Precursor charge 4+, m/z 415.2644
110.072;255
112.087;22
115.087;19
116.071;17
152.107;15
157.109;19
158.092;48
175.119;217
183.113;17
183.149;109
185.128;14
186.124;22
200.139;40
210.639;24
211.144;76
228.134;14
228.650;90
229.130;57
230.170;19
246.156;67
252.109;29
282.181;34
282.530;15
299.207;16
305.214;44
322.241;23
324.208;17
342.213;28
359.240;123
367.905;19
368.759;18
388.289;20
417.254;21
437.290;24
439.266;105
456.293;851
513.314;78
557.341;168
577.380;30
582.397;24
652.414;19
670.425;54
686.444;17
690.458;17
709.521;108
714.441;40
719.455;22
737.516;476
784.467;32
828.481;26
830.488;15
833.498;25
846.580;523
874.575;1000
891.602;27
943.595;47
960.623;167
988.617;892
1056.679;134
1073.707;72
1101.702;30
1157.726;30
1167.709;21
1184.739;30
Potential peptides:
#1 [+304.2071]-K[+304.2071]HNLTPLAR | 99%
Modified residues: a TMTpro tag on the N-terminus and a TMTpro tag on K1; Formula: C62[13C]14H130N18[15N]4O18; Calculated mass: 1657.0285 Da; Bond coverage: 8 of 8; Taxon: Python bivittatus; Observed mass: 1657.028 Da; Order not fixed by the main ion series: none
Explained peaks: 175.119 = y1, 246.156 = y2, 359.240 = y3, 456.293 = y4, 228.650 = y4^2, 557.341 = y5, 670.425 = y6, 784.467 = y7, 737.516 = b1, 874.575 = b2, 988.617 = b3, 1101.702 = b4, 367.905 = b4^3, 157.109 = y1-H2O, 158.092 = y1-NH3, 229.130 = y2-NH3, 342.213 = y3-NH3, 439.266 = y4-NH3, 652.414 = y6-H2O, 1184.739 = b5-H2O, 709.521 = a1, 846.580 = a2, 960.623 = a3, 1073.707 = a4, 183.149 = PL-CO internal, 185.128 = LA internal, 200.139 = NL-CO internal, 211.144 = PL internal, 228.134 = NL internal, 252.109 = HN internal, 282.181 = PLA internal, 110.072 = H immonium, 112.087 = R-NH3 immonium, 305.214 = intact tag

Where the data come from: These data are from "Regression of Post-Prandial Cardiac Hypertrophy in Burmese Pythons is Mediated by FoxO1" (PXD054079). The biological source of the sample is Python bivittatus. Experimental condition: material: heart ventricle tissue; mixed: pooled feeding timepoints (TMT multiplex). The peptides result from digestion with trypsin. Recorded on Q Exactive HF-X. Peaks come from MaxQuant's processed lists, in which most multiply charged fragments are given as 1+.